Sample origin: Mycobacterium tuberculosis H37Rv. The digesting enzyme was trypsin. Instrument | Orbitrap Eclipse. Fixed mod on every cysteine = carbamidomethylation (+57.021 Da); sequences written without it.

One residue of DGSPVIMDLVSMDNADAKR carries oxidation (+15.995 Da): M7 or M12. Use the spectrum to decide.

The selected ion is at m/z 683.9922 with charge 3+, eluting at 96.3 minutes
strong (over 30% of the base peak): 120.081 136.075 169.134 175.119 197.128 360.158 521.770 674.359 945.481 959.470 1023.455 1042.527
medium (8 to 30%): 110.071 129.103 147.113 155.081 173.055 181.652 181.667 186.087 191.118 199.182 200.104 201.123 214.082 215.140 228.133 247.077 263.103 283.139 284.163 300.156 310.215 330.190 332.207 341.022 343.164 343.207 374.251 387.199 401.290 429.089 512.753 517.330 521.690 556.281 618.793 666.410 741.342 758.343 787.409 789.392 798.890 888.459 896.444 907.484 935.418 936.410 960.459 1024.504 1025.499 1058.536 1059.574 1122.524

The site turns out to be M12: DGSPVIMDLVSM[Oxidation]DNADAKR. y8+ at 936.410, y9+ at 1023.455 and y10+ at 1122.524 can be matched with the modification on M12, but not with it on M7.

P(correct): 99%
Peak labels: 173.06 -> b2+, 175.12 -> y1+, 374.25 -> y3+, 674.36 -> y6+, 741.34 -> y13++, 789.39 -> y7+, 936.41 -> y8+, 959.47 -> y18-NH3++, 1023.46 -> y9+, 1122.52 -> y10+